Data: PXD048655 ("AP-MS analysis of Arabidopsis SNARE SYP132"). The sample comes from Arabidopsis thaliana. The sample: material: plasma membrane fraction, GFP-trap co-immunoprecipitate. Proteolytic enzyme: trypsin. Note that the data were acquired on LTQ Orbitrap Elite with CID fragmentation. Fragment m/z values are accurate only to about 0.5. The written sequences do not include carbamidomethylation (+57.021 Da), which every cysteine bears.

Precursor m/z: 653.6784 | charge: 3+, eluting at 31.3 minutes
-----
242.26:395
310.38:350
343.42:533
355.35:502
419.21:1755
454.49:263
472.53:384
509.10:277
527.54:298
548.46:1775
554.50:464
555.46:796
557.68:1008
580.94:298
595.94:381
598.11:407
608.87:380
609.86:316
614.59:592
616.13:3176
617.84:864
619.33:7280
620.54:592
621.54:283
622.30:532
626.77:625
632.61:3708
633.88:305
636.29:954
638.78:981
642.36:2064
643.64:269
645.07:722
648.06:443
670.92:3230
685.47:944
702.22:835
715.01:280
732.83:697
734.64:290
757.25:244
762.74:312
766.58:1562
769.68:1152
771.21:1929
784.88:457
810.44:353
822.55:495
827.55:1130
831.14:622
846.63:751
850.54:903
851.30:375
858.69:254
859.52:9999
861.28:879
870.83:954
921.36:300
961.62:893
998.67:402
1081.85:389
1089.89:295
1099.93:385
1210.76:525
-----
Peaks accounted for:
y3 +PM[Oxidation]R	419.21
y4 +E	548.46
y5 +A	619.33
y5++	310.38
y7 +NI	846.63
y8 +D	961.62
y9 +K	1089.89
y12++ +VLT	702.22
y13++ +E	766.58
y14++ +E	831.14
y15++ +G	859.52
y16+++ +K	616.13
b2 +LK	242.26
b7	769.68
b8 +T	870.83
b9 +K	998.67
b11++ +DN	614.59
b12++ +I	670.92
b14++ +AE	771.21
y15-H2O++	850.54
b10++ or b5	557.68
Sequence: LKGEEVLTKDNIAEPM[Oxidation]R
Reliability: 99%
Calculated monoisotopic mass: 1958.0143 Da; Error: -0.5 ppm; Backbone bonds with an ion: 13 of 16; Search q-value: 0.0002; Precursor neutral mass: 1958.013 Da; Order not shown by the fragments: V6-L7, P15-R17